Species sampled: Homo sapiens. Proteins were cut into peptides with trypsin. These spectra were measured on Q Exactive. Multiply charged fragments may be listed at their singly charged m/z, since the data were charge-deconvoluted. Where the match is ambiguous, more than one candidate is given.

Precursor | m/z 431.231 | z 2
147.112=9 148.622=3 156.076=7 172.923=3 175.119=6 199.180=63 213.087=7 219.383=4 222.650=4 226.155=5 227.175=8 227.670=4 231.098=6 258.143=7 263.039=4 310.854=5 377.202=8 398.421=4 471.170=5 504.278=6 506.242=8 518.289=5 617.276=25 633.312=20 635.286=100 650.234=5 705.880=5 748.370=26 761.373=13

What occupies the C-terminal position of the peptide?
Residue: lysine (K).

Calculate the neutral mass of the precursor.
860.447 Da, the result of (m/z minus 1.00728) times 2.

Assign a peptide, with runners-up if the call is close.
LIEETEK 95%

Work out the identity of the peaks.
147.112 -> y1; 199.180 -> a2; 213.087 -> internal ET-18; 227.175 -> b2; 231.098 -> internal ET; 258.143 -> y2-18; 377.202 -> y3; 506.242 -> y4; 617.276 -> y5-18; 635.286 -> y5; 748.370 -> y6

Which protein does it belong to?
Spectrin beta chain, non-erythrocytic 1 (SPTBN1, Q01082), residues 1577 to 1583 (other genes whose proteins hold it: 2).

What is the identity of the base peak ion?
The peak at m/z 635.286 is y5: the last 5 residues (EETEK), charge 1+.

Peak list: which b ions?
b2.

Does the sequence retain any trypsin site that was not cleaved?
Missed sites: 0.